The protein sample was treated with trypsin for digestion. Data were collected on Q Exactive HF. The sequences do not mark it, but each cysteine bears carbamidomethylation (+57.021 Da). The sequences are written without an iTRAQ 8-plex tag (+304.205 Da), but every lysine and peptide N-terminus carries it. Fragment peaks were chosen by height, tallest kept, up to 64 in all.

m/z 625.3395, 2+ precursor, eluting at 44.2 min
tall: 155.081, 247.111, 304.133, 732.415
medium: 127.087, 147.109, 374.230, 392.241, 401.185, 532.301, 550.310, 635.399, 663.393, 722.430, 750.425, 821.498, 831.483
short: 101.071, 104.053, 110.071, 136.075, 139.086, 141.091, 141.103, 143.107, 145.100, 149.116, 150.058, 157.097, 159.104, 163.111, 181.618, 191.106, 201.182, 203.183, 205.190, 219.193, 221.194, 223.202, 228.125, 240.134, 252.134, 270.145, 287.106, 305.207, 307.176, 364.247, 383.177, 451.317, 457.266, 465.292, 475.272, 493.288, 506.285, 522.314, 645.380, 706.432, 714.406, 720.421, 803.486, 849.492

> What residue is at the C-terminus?
Methionine, M.

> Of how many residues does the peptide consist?
Residue count: 10.

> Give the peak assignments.
ion	m/z
y1 +M	150.058
y2 +P	247.111
y3 +G	304.133
y4 +P	401.185
b1 +S	392.241
b2 +T	493.288
b3 +G	550.310
b4 +I	663.393
b5 +S	750.425
b6 +V	849.492
b2-H2O	475.272
b3-H2O	532.301
b4-H2O	645.380
b5-H2O	732.415
b6-H2O	831.483
a1	364.247
a2	465.292
a3	522.314
a4	635.399
a5	722.430
a6	821.498
internal PG-CO	127.087
internal PG	155.081
internal PGP	252.134
imm M	104.053

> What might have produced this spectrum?
STGISVPGPM (high, 99%)